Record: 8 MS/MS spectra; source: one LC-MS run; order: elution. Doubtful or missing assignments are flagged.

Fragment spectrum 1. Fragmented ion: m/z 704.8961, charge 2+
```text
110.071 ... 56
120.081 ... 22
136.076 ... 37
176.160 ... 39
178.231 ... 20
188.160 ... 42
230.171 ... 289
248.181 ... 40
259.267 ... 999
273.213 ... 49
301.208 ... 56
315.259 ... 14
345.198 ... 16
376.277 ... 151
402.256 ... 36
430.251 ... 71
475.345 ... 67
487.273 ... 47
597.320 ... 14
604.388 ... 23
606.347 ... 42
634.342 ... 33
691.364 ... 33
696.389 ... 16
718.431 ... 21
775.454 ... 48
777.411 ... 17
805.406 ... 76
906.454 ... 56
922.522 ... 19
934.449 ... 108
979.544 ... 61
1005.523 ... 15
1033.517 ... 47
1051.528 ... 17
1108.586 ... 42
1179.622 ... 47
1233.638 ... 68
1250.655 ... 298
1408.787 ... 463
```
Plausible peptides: {"[+229.1629]-AEGFGNEVK[+229.1629]": "99%"}
Assignments:
```text
110.071 ... 56 (?)
120.081 ... 22 (immonium F)
136.076 ... 37 (?)
176.160 ... 39 (?)
178.231 ... 20 (?)
188.160 ... 42 (?)
230.171 ... 289 (tag ion)
248.181 ... 40 (?)
259.267 ... 999 (?)
273.213 ... 49 (a1)
301.208 ... 56 (b1)
315.259 ... 14 (?)
345.198 ... 16 (?)
376.277 ... 151 (y1)
402.256 ... 36 (a2)
430.251 ... 71 (b2)
475.345 ... 67 (y2)
487.273 ... 47 (b3)
597.320 ... 14 (?)
604.388 ... 23 (y3)
606.347 ... 42 (a4)
634.342 ... 33 (b4)
691.364 ... 33 (b5)
696.389 ... 16 (precursor-NH3^2)
718.431 ... 21 (y4)
775.454 ... 48 (y5)
777.411 ... 17 (a6)
805.406 ... 76 (b6)
906.454 ... 56 (a7)
922.522 ... 19 (y6)
934.449 ... 108 (b7)
979.544 ... 61 (y7)
1005.523 ... 15 (a8)
1033.517 ... 47 (b8)
1051.528 ... 17 (?)
1108.586 ... 42 (y8)
1179.622 ... 47 (?)
1233.638 ... 68 (?)
1250.655 ... 298 (?)
1408.787 ... 463 (precursor)
```

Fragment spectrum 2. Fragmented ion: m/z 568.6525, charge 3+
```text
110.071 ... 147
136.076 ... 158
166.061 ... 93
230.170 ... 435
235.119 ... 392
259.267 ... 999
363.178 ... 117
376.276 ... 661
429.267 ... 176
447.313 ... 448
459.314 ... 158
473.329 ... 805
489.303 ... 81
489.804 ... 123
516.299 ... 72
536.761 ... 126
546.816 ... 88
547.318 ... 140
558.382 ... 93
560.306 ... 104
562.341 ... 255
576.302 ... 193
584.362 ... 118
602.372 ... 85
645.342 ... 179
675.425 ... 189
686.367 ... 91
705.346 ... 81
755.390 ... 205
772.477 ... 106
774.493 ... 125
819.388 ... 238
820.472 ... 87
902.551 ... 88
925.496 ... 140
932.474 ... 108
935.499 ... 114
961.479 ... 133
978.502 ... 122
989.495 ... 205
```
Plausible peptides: {"[+229.1629]-QAM[+15.9949]ENLGIEPK[+229.1629]": "99%"}
Assignments:
```text
110.071 ... 147 (?)
136.076 ... 158 (?)
166.061 ... 93 (?)
230.170 ... 435 (tag ion)
235.119 ... 392 (?)
259.267 ... 999 (?)
363.178 ... 117 (?)
376.276 ... 661 (y1)
429.267 ... 176 (b2)
447.313 ... 448 (?)
459.314 ... 158 (?)
473.329 ... 805 (y2)
489.303 ... 81 (?)
489.804 ... 123 (?)
516.299 ... 72 (?)
536.761 ... 126 (?)
546.816 ... 88 (?)
547.318 ... 140 (precursor-CH4SO^3)
558.382 ... 93 (?)
560.306 ... 104 (?)
562.341 ... 255 (?)
576.302 ... 193 (b3)
584.362 ... 118 (y3-H2O)
602.372 ... 85 (y3)
645.342 ... 179 (?)
675.425 ... 189 (?)
686.367 ... 91 (?)
705.346 ... 81 (b4)
755.390 ... 205 (b5-CH4SO)
772.477 ... 106 (y5)
774.493 ... 125 (?)
819.388 ... 238 (b5)
820.472 ... 87 (?)
902.551 ... 88 (?)
925.496 ... 140 (b7-CH4SO)
932.474 ... 108 (b6)
935.499 ... 114 (?)
961.479 ... 133 (?)
978.502 ... 122 (?)
989.495 ... 205 (b7)
```

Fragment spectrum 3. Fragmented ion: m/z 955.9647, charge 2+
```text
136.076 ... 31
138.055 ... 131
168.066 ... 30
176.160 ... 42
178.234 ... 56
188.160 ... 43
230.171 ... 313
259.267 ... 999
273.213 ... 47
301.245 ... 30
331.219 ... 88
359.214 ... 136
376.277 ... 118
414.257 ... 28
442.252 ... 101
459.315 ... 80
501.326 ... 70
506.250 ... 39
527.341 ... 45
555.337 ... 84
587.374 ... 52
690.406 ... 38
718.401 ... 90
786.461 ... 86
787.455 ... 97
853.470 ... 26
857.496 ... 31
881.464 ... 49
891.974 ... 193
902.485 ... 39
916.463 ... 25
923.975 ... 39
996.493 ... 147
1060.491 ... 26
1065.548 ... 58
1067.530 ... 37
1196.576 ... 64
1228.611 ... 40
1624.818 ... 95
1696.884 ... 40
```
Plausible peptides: {"[+229.1629]-EM[+15.9949]IYYDAEQM[+15.9949]K[+229.1629]": "90%"}
Assignments:
```text
136.076 ... 31 (immonium Y)
138.055 ... 131 (?)
168.066 ... 30 (?)
176.160 ... 42 (?)
178.234 ... 56 (?)
188.160 ... 43 (?)
230.171 ... 313 (tag ion)
259.267 ... 999 (?)
273.213 ... 47 (?)
301.245 ... 30 (?)
331.219 ... 88 (a1)
359.214 ... 136 (b1)
376.277 ... 118 (y1)
414.257 ... 28 (?)
442.252 ... 101 (b2-CH4SO)
459.315 ... 80 (y2-CH4SO)
501.326 ... 70 (?)
506.250 ... 39 (b2)
527.341 ... 45 (?)
555.337 ... 84 (b3-CH4SO)
587.374 ... 52 (y3-CH4SO)
690.406 ... 38 (?)
718.401 ... 90 (b4-CH4SO)
786.461 ... 86 (?)
787.455 ... 97 (y5-CH4SO)
853.470 ... 26 (?)
857.496 ... 31 (?)
881.464 ... 49 (b5-CH4SO)
891.974 ... 193 (?)
902.485 ... 39 (?)
916.463 ... 25 (?)
923.975 ... 39 (?)
996.493 ... 147 (b6-CH4SO)
1060.491 ... 26 (b6)
1065.548 ... 58 (y7-CH4SO)
1067.530 ... 37 (b7-CH4SO)
1196.576 ... 64 (?)
1228.611 ... 40 (y8-CH4SO)
1624.818 ... 95 (?)
1696.884 ... 40 (?)
```

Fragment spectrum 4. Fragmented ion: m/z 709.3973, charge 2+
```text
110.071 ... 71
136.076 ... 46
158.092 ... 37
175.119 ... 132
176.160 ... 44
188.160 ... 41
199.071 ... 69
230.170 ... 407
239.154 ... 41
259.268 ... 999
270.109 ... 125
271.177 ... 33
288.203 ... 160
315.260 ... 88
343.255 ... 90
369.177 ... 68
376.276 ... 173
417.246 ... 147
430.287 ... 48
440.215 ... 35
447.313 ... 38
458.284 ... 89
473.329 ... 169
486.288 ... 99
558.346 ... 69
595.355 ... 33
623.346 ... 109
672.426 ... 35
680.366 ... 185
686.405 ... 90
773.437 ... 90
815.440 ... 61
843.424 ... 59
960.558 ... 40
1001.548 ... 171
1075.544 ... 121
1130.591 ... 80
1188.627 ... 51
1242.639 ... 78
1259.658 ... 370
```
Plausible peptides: {"[+229.1629]-LSQQSIDELR": "99%"}
Assignments:
```text
110.071 ... 71 (?)
136.076 ... 46 (?)
158.092 ... 37 (y1-NH3)
175.119 ... 132 (y1)
176.160 ... 44 (?)
188.160 ... 41 (?)
199.071 ... 69 (?)
230.170 ... 407 (tag ion)
239.154 ... 41 (?)
259.268 ... 999 (?)
270.109 ... 125 (?)
271.177 ... 33 (y2-NH3)
288.203 ... 160 (y2)
315.260 ... 88 (a1)
343.255 ... 90 (b1)
369.177 ... 68 (?)
376.276 ... 173 (?)
417.246 ... 147 (y3)
430.287 ... 48 (b2)
440.215 ... 35 (?)
447.313 ... 38 (?)
458.284 ... 89 (?)
473.329 ... 169 (?)
486.288 ... 99 (?)
558.346 ... 69 (b3)
595.355 ... 33 (?)
623.346 ... 109 (?)
672.426 ... 35 (?)
680.366 ... 185 (?)
686.405 ... 90 (b4)
773.437 ... 90 (b5)
815.440 ... 61 (?)
843.424 ... 59 (y7-NH3)
960.558 ... 40 (?)
1001.548 ... 171 (b7)
1075.544 ... 121 (y9)
1130.591 ... 80 (b8)
1188.627 ... 51 (?)
1242.639 ... 78 (?)
1259.658 ... 370 (?)
```

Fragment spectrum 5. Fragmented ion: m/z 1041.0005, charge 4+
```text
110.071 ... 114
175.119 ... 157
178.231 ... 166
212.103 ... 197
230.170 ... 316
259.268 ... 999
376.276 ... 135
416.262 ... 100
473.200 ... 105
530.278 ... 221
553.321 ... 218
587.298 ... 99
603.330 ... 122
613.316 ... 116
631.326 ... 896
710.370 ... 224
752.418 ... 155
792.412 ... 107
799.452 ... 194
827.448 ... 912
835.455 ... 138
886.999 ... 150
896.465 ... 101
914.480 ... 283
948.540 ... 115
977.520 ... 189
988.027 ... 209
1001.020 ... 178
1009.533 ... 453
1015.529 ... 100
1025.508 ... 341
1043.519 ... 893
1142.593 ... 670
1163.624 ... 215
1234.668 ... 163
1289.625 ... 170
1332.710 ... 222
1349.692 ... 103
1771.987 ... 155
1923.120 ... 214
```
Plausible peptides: {"[+229.1629]-DGQTPVSEVM[+15.9949]STELVSGNPNMSLEDASQLM[+15.9949]AQHQIR": "40%", "[+229.1629]-DGQTPVSEVM[+15.9949]STELVSGNPNM[+15.9949]SLEDASQLMAQHQIR": "25%", "[+229.1629]-DGQTPVSEVMSTELVSGNPNM[+15.9949]SLEDASQLM[+15.9949]AQHQIR": "20%"}
Assignments for the leading candidate:
```text
110.071 ... 114 (immonium H)
175.119 ... 157 (y1)
178.231 ... 166 (?)
212.103 ... 197 (internal NP)
230.170 ... 316 (tag ion)
259.268 ... 999 (?)
376.276 ... 135 (?)
416.262 ... 100 (y3)
473.200 ... 105 (?)
530.278 ... 221 (b3)
553.321 ... 218 (y4)
587.298 ... 99 (?)
603.330 ... 122 (a4)
613.316 ... 116 (b4-H2O)
631.326 ... 896 (b4)
710.370 ... 224 (b5-H2O)
752.418 ... 155 (y6)
792.412 ... 107 (?)
799.452 ... 194 (a6)
827.448 ... 912 (b6)
835.455 ... 138 (y7-CH4SO)
886.999 ... 150 (?)
896.465 ... 101 (b7-H2O)
914.480 ... 283 (b7)
948.540 ... 115 (y8-CH4SO)
977.520 ... 189 (?)
988.027 ... 209 (?)
1001.020 ... 178 (?)
1009.533 ... 453 (?)
1015.529 ... 100 (a8)
1025.508 ... 341 (b8-H2O)
1043.519 ... 893 (b8)
1142.593 ... 670 (b9)
1163.624 ... 215 (y10-CH4SO)
1234.668 ... 163 (y11-CH4SO)
1289.625 ... 170 (b10)
1332.710 ... 222 (?)
1349.692 ... 103 (y12-CH4SO)
1771.987 ... 155 (?)
1923.120 ... 214 (?)
```

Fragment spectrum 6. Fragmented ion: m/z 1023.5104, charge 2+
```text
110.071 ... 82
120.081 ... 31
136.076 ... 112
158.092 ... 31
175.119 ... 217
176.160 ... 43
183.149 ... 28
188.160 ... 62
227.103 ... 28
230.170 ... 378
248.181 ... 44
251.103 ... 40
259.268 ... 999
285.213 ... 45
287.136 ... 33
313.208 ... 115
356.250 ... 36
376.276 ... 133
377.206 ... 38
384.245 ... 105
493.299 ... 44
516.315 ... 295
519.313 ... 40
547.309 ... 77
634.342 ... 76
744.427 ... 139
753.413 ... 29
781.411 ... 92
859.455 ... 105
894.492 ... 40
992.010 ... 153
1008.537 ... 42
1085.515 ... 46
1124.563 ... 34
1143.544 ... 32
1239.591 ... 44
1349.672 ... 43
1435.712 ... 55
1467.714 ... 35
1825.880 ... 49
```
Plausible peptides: {"[+229.1629]-M[+15.9949]AYSFLNDDIDVIER": "90%"}
Assignments:
```text
110.071 ... 82 (?)
120.081 ... 31 (immonium F)
136.076 ... 112 (immonium Y)
158.092 ... 31 (y1-NH3)
175.119 ... 217 (y1)
176.160 ... 43 (?)
183.149 ... 28 (?)
188.160 ... 62 (?)
227.103 ... 28 (?)
230.170 ... 378 (tag ion)
248.181 ... 44 (?)
251.103 ... 40 (?)
259.268 ... 999 (?)
285.213 ... 45 (?)
287.136 ... 33 (y2-NH3)
313.208 ... 115 (?)
356.250 ... 36 (?)
376.276 ... 133 (?)
377.206 ... 38 (b1)
384.245 ... 105 (b2-CH4SO)
493.299 ... 44 (?)
516.315 ... 295 (y4)
519.313 ... 40 (?)
547.309 ... 77 (b3-CH4SO)
634.342 ... 76 (b4-CH4SO)
744.427 ... 139 (y6)
753.413 ... 29 (?)
781.411 ... 92 (b5-CH4SO)
859.455 ... 105 (y7)
894.492 ... 40 (b6-CH4SO)
992.010 ... 153 (?)
1008.537 ... 42 (b7-CH4SO)
1085.515 ... 46 (?)
1124.563 ... 34 (?)
1143.544 ... 32 (?)
1239.591 ... 44 (?)
1349.672 ... 43 (?)
1435.712 ... 55 (y12)
1467.714 ... 35 (?)
1825.880 ... 49 (?)
```

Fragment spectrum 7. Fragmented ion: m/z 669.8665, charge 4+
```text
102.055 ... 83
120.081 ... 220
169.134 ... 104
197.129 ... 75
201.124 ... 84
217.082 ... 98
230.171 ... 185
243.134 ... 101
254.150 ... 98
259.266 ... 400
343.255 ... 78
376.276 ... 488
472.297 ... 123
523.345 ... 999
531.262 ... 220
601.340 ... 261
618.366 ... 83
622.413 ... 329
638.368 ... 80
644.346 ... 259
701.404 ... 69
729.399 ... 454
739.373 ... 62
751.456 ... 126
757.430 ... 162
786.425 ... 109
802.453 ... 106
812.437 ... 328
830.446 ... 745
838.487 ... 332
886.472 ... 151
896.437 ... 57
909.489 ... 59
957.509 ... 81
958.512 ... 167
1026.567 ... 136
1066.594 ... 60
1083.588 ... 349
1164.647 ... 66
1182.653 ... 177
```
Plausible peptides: {"[+229.1629]-IEEQTPVGVLEADDLSEVFK[+229.1629]": "99%"}
Assignments:
```text
102.055 ... 83 (immonium E)
120.081 ... 220 (immonium F)
169.134 ... 104 (internal PV-CO)
197.129 ... 75 (internal PV)
201.124 ... 84 (internal LS)
217.082 ... 98 (internal SE)
230.171 ... 185 (tag ion)
243.134 ... 101 (internal LE)
254.150 ... 98 (internal PVG)
259.266 ... 400 (?)
343.255 ... 78 (b1)
376.276 ... 488 (y1)
472.297 ... 123 (b2)
523.345 ... 999 (y2)
531.262 ... 220 (?)
601.340 ... 261 (b3)
618.366 ... 83 (?)
622.413 ... 329 (y3)
638.368 ... 80 (?)
644.346 ... 259 (?)
701.404 ... 69 (a4)
729.399 ... 454 (b4)
739.373 ... 62 (?)
751.456 ... 126 (y4)
757.430 ... 162 (?)
786.425 ... 109 (?)
802.453 ... 106 (a5)
812.437 ... 328 (b5-H2O)
830.446 ... 745 (b5)
838.487 ... 332 (y5)
886.472 ... 151 (?)
896.437 ... 57 (?)
909.489 ... 59 (b6-H2O)
957.509 ... 81 (?)
958.512 ... 167 (?)
1026.567 ... 136 (b7)
1066.594 ... 60 (y7)
1083.588 ... 349 (b8)
1164.647 ... 66 (b9-H2O)
1182.653 ... 177 (b9)
```

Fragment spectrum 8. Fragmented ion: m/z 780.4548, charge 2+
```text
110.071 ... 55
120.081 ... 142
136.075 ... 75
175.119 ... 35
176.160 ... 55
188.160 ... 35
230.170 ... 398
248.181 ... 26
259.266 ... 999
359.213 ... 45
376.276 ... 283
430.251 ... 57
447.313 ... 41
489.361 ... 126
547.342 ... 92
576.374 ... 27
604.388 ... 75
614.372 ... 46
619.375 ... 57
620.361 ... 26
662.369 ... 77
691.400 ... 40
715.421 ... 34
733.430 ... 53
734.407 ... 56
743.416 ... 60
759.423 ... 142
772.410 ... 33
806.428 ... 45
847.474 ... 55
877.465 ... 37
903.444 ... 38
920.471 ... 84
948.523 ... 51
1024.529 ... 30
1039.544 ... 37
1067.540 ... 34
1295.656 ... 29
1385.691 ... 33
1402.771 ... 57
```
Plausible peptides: {"[+229.1629]-EAIAELEQAK[+229.1629]": "90%"}
Assignments:
```text
110.071 ... 55 (?)
120.081 ... 142 (?)
136.075 ... 75 (?)
175.119 ... 35 (?)
176.160 ... 55 (?)
188.160 ... 35 (?)
230.170 ... 398 (tag ion)
248.181 ... 26 (?)
259.266 ... 999 (?)
359.213 ... 45 (b1)
376.276 ... 283 (y1)
430.251 ... 57 (b2)
447.313 ... 41 (y2)
489.361 ... 126 (?)
547.342 ... 92 (?)
576.374 ... 27 (?)
604.388 ... 75 (?)
614.372 ... 46 (b4)
619.375 ... 57 (?)
620.361 ... 26 (?)
662.369 ... 77 (?)
691.400 ... 40 (?)
715.421 ... 34 (a5)
733.430 ... 53 (?)
734.407 ... 56 (?)
743.416 ... 60 (b5)
759.423 ... 142 (?)
772.410 ... 33 (?)
806.428 ... 45 (?)
847.474 ... 55 (?)
877.465 ... 37 (?)
903.444 ... 38 (?)
920.471 ... 84 (?)
948.523 ... 51 (?)
1024.529 ... 30 (?)
1039.544 ... 37 (?)
1067.540 ... 34 (?)
1295.656 ... 29 (?)
1385.691 ... 33 (?)
1402.771 ... 57 (?)
```

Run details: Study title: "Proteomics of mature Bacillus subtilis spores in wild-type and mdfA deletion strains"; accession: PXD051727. The origin of the sample is Bacillus subtilis PY79. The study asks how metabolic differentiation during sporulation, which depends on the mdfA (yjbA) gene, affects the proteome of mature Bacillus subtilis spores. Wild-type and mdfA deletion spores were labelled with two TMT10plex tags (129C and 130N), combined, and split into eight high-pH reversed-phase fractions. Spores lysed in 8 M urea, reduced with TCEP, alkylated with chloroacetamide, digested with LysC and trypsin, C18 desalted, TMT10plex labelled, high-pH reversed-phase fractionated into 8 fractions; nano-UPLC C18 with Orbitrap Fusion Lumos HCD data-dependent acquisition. The sample: strain: PY79; material: mature spores; extract: high pH reversed-phase peptide fraction; fraction: 2. Peptides were generated by digestion with trypsin.